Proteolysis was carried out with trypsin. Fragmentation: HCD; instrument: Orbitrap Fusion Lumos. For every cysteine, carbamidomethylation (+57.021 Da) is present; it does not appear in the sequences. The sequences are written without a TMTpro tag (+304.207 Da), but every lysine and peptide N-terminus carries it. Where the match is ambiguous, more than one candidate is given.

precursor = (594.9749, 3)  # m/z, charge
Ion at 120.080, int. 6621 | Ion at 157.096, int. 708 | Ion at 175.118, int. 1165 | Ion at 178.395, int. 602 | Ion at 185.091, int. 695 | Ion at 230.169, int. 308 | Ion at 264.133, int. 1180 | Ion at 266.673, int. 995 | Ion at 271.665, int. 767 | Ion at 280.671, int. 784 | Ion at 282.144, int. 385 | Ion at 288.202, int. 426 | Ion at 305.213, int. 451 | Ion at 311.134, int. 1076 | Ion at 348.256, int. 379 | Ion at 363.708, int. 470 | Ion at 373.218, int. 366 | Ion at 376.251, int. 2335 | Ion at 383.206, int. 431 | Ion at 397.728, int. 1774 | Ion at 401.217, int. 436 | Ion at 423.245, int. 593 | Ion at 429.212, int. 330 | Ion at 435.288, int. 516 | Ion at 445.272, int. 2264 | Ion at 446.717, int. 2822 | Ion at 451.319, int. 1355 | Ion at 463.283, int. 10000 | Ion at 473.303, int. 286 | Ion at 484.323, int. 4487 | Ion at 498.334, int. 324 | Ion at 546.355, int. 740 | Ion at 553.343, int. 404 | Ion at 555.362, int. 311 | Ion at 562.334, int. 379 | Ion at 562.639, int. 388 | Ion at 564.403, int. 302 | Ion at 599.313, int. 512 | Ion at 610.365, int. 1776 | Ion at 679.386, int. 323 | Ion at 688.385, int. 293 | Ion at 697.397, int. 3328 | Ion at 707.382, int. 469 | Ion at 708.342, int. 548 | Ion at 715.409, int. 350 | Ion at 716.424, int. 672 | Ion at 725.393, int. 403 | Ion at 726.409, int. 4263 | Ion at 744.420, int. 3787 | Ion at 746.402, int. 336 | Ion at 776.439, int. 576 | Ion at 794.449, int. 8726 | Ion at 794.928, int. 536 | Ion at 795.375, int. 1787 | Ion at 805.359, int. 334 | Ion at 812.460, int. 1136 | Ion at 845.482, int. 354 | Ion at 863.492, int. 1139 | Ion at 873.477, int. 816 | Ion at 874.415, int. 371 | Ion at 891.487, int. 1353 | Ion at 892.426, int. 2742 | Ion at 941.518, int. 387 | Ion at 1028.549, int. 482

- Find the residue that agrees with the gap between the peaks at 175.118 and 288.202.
  The distance between the peaks is 113.084, which fits the residue mass of leucine or isoleucine (L/I), 113.084.

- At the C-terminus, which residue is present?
  R, arginine.

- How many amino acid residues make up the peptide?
  Residues: 14.

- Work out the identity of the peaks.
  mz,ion
175.118,y1 +R
288.202,y2 +L
484.323,y4 +PV
708.342,y6 +GS(ph)
795.375,y7 +S
892.426,y8 +P
446.717,y8^2+
376.251,b1 +A
463.283,b2 +S
744.420,b5 +PPS
891.487,b6 +F
553.343,y5-H3PO4
610.365,y6-H3PO4
697.397,y7-H3PO4
794.449,y8-H3PO4
874.415,y8-H2O
397.728,y8-H3PO4^2+
941.518,y9-H3PO4
1028.549,y10-H3PO4
445.272,b2-H2O
726.409,b5-H2O
873.477,b6-H2O
348.256,a1
435.288,a2
716.424,a5
863.492,a6
157.096,internal-SP-CO
185.091,internal-SP
264.133,internal-SPP-H2O
282.144,internal-SPP
429.212,internal-PPSF
120.080,F immonium
305.213,cleaved tag

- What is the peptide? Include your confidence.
  ASPPSFPSGS(ph)PVLR (confidence 0.99)

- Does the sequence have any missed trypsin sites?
  It has none.

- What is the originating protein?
  Protein FAM117A (FAM117A, Q9C073), residues 192 to 205.

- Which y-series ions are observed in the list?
  y1, y2, y4, y6, y7 and y8.

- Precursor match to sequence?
  Computed m/z 594.9752, giving -0.5 ppm error.